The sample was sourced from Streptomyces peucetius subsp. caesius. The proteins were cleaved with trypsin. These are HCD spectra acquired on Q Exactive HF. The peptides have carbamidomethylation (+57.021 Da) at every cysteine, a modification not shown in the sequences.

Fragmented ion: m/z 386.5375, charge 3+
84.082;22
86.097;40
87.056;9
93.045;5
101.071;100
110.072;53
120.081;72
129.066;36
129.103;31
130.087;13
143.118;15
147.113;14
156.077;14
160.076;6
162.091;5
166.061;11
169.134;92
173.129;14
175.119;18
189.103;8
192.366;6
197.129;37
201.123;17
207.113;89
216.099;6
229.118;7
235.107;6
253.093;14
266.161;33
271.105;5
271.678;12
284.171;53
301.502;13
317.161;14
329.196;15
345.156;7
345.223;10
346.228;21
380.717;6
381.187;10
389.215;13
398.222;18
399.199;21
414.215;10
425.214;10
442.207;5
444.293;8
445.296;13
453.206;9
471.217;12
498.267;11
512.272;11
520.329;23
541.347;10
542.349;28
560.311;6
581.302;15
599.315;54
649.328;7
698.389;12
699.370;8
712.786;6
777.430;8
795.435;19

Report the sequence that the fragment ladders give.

The precursor ion (m/z 386.5375, charge 3+) has a neutral mass of 1156.591 Da.

y series read C-terminus first; origin at water plus a proton (19.018):
y1 147.113: +128.095 = K
y2 284.171: +137.058 = H
y3 399.199: +115.028 = D
y4 498.267: +99.068 = V
y5 599.315: +101.048 = T
y6 698.389: +99.074 = V
y7 795.435: +97.046 = P
From the last y ion to the intact peptide (MH+): 362.16 = a stretch of undetermined residues

From a start of one proton (1.007), the b ions read from the N-terminal end:
b 129.066: +128.059 = tentatively Q, or A + G, order unknown
b 216.099: +87.033 = S

Joining the ladders at b 216.099 and y 795.435: 147.07 = F

From these steps alone: [128.059]SFPVTVDHK.

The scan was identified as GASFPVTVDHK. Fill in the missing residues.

128.059 = GA (calculated 128.059)
The peptide's calculated mass is 1156.588 Da.

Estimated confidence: 0.99
Ion assignments:
84.082 imm(K-NH3)
101.071 a(2)
110.072 imm(H)
120.081 imm(F)
129.066 b(2)
129.103 y(1)-H2O
130.087 y(1)-NH3
147.113 y(1)
169.134 internal-PV-CO
173.129 internal-VT-CO
197.129 internal-PV
201.123 internal-VT
207.113 internal-SF-CO
216.099 b(3)
235.107 internal-SF
253.093 internal-DH
266.161 y(2)-H2O
284.171 y(2)
345.156 b(4)-H2O
381.187 y(3)-H2O
389.215 y(7)-H2O²⁺
398.222 y(7)²⁺
399.199 y(3)
442.207 b(5)-H2O
453.206 internal-TVDH
498.267 y(4)
512.272 internal-PVTVD
581.302 y(5)-H2O
599.315 y(5)
649.328 internal-PVTVDH
698.389 y(6)
777.430 y(7)-H2O
795.435 y(7)